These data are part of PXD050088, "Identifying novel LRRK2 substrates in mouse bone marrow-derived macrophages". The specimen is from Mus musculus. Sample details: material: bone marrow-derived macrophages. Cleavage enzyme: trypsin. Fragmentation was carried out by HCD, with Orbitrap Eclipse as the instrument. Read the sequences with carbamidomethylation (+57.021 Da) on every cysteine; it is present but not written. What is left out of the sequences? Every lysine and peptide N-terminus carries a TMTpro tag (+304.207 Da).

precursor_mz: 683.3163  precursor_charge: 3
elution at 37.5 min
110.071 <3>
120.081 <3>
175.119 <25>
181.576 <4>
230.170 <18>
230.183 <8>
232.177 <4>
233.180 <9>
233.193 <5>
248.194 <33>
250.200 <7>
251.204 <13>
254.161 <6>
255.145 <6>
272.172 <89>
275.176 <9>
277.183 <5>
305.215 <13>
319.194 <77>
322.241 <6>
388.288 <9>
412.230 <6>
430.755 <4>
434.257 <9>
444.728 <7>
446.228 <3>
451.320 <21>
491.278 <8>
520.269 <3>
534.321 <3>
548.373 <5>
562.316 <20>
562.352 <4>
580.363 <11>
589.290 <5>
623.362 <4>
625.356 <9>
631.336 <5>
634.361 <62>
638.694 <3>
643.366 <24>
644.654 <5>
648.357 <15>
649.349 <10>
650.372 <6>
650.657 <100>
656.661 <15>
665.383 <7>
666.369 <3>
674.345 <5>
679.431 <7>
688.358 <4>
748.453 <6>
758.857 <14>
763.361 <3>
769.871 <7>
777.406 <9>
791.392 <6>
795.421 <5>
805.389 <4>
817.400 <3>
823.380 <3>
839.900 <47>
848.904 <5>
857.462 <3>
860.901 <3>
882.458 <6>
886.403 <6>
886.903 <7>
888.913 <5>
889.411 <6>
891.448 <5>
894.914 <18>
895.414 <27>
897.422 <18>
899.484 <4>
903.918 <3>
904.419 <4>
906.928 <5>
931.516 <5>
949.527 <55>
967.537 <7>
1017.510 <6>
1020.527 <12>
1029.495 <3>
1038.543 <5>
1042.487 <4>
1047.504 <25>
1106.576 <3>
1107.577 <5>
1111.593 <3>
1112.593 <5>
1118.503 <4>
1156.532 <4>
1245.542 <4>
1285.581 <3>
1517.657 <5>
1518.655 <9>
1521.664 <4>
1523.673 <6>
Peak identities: y1 +R 175.119 | y2 +P 272.172 | y6 763.361 | b1 +E 434.257 | b2 +G 491.278 | b3 +A 562.316 | b4 +S 649.349 | b5 +Q 777.406 | b6 +N 891.448 | b9 +CSF 1285.581 | b11^2 +PR 769.871 | b12^2 +A 805.389 | y2-H2O 254.161 | y2-NH3 255.145 | y4-H3PO4 412.230 | y6-H3PO4 665.383 | y8-H3PO4 899.484 | y14-H3PO4^2 758.857 | b4-H2O 631.336 | b13-H3PO4^2 839.900 | a3 534.321 | p-H3PO4^3 650.657 | immonium F 120.081 | tag ion 305.215
Best match: EGASQNCSFPRAS[Phospho]PR 0.99
Mods: phosphorylation on S13 | Backbone bonds with an ion: 11 of 14 | Organism: Mus musculus | Measured neutral mass: 2046.927 Da | Stretches of unproven order: C7-F9, P10-R11